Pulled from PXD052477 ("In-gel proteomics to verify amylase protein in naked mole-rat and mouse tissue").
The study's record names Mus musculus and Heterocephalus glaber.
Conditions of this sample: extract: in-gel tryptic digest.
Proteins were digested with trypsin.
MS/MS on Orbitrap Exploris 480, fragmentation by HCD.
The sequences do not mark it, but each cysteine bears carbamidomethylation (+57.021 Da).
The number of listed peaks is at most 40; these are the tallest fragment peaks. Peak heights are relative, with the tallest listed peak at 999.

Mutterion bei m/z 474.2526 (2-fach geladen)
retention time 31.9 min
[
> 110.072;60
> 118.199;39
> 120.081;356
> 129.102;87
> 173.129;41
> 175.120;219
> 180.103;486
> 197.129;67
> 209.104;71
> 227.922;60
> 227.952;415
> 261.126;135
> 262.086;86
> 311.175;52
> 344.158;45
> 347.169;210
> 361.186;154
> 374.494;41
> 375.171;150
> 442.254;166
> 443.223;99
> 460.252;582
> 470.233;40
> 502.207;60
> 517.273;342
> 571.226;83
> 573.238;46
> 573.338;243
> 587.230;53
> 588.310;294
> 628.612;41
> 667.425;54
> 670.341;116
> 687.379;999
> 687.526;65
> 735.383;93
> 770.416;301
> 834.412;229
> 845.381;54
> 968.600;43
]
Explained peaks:
* 175.12 = y1
* 347.17 = y3
* 460.25 = y4
* 573.34 = y5
* 687.38 = y6
* 834.41 = y7
* 261.13 = b2
* 375.17 = b3
* 443.22 = y4-NH3
* 770.42 = y7-CH4SO
* 197.13 = b2-CH4SO
* 442.25 = precursor-CH4SO^2
* 262.09 = int. M[+15.9949]N
Match: IM[+15.9949]NLLGDR, probability 99%
Modified residues: oxidation on M2
Precursor mass error: +0.0 ppm
Intensity explained: 51%
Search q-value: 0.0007
Order not shown by the fragments: G6-D7